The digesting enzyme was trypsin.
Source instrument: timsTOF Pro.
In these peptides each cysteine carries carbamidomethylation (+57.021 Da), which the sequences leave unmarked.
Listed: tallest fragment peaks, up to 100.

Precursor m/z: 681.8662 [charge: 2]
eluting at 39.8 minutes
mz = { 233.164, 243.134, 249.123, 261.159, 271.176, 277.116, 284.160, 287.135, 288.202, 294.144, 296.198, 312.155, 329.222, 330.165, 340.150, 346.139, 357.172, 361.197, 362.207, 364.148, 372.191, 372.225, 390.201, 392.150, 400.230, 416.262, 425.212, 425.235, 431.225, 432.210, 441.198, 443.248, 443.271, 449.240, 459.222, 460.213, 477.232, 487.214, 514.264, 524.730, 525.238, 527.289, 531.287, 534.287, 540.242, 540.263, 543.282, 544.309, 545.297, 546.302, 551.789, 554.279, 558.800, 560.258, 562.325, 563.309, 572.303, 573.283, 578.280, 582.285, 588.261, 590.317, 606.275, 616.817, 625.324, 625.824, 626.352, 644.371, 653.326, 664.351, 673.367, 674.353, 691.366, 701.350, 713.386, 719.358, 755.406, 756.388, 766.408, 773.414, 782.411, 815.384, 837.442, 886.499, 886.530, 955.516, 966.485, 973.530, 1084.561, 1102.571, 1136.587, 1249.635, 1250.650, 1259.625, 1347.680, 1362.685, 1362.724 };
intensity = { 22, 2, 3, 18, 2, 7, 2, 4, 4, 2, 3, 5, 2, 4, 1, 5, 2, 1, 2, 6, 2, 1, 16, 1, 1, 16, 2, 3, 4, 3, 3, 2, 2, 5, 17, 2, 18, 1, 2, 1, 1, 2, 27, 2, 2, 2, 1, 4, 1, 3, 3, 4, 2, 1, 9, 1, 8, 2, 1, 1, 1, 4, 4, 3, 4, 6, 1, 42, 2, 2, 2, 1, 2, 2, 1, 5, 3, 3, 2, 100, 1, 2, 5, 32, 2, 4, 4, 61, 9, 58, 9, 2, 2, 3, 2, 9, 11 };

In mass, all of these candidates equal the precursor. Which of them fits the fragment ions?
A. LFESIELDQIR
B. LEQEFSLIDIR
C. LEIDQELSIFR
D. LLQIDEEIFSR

A, sequence LFESIELDQIR. Matched b and y ions stand at 16 for A, 4 for B, 3 for C and 2 for D.

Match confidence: 0.99
Interpreted peaks: a2 (233.164) | internal IE (243.134) | internal FE-28 (249.123) | b2 (261.159) | y2-17 (271.176) | internal FE (277.116) | y2 (288.202) | internal ESI-18 (312.155) | internal ESI (330.165) | internal FES-18 (346.139) | a3 (362.207) | internal FES (364.148) | b3-18 (372.191) | b3 (390.201) | y3 (416.262) | internal SIEL (443.248) | a4 (449.240) | b4-18 (459.222) | b4 (477.232) | y4-17 (514.264) | y4 (531.287) | y9^2 (551.789) | a5 (562.325) | b5-18 (572.303) | b5 (590.317) | y10^2 (625.324) | y10^2 isotope (625.824) | y5 (644.371) | a6 (691.366) | b6-18 (701.350) | b6 (719.358) | y6-18 (755.406) | y6-17 (756.388) | y6 (773.414) | y7 (886.499) | y8-18 (955.516) | y8 (973.530) | y9-18 (1084.561) | y9 (1102.571) | y10 (1249.635) | prec (1362.724)